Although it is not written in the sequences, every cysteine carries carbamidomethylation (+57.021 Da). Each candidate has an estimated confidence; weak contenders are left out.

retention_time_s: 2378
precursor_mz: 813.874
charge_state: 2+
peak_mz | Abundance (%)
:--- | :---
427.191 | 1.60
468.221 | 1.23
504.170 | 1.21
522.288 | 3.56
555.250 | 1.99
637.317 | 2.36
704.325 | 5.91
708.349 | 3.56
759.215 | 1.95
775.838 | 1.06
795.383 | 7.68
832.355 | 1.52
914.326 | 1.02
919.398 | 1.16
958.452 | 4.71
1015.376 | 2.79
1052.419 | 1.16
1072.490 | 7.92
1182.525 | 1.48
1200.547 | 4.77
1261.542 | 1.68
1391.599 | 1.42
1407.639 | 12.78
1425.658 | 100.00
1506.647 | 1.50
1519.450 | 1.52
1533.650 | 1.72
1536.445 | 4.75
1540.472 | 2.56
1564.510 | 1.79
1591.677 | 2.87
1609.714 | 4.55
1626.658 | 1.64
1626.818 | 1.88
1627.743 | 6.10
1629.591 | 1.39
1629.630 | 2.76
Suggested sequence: SNPQQNYSADFEVK (confidence 99%)
Chemical formula: C70H103N19O26; Theoretical neutral mass: 1625.7322 Da; Explained intensity: 76%; Protein: NTR domain-containing protein (LOC116065087, A0A8D0A7E9); Protein positions: 219-232; Neutral mass: 1625.733 Da
Annotated peaks: 1425.658 y12; 1407.639 y12-H2O; 1072.490 y9; 795.383 y7; 704.325 y12-H2O++; 1200.547 y10; 958.452 y8; 522.288 y4; 708.349 y6; 637.317 y5; 555.250 b5; 427.191 b4; 832.355 b7; 468.221 internal NPQQ

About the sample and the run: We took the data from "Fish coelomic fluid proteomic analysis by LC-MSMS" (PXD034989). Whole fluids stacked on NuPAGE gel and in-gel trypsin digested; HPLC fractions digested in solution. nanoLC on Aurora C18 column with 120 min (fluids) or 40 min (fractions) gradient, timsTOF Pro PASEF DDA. The peptides result from digestion with trypsin. The experiment used timsTOF Pro as its mass spectrometer.